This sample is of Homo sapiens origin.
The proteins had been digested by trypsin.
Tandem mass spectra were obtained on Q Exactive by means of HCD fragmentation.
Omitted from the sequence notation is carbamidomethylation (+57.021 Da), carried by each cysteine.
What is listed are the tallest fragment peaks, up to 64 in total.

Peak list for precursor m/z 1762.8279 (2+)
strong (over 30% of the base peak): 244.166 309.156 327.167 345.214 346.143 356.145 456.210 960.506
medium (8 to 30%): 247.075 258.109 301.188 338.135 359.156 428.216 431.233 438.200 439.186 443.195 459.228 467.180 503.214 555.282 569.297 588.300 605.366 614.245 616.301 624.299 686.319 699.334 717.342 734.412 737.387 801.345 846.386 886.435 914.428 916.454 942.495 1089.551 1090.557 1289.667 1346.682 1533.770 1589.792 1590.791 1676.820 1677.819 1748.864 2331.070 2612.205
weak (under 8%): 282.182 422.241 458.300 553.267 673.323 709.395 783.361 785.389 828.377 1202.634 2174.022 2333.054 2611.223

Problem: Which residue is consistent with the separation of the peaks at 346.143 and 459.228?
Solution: The gap is 113.085, which matches leucine or isoleucine (L/I), residue mass 113.084.

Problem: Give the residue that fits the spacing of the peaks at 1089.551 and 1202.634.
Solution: Gap: 113.083 | Match: leucine or isoleucine (L/I) | Residue mass: 113.084

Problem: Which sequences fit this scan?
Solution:
1) VMDLPTQEPALGTTCYASGWGSIEPEEFLTPK (prob. 99%)

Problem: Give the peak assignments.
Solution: y2 244.166, y3 345.214, y4 458.300, y5 605.366, y6 734.412, y8 960.506, y9 1089.551, y10 1202.634, y11 1289.667, y12 1346.682, y14 1589.792, y15 1676.820, y24 2611.223, b3 346.143, b4 459.228, b7 785.389, b8 914.428, y8-H2O 942.495, a4 431.233, a8 886.435, internal PAL 282.182, internal PTQ-H2O 309.156, internal PTQ 327.167, internal EPE-H2O 338.135, internal EPE 356.145, internal TQE 359.156, internal PTQE 456.210, internal PEEF 503.214, internal PTQEP 553.267, internal PEEFL 616.301, internal PTQEPA 624.299, y9 isotope 1090.557, y14 isotope 1590.791, y15 isotope 1677.819, y24 isotope 2612.205

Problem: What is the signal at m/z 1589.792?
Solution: m/z 1589.792 corresponds to y14, i.e. the last 14 residues (GWGSIEPEEFLTPK), charge 1+.

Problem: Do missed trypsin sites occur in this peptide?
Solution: The peptide contains none.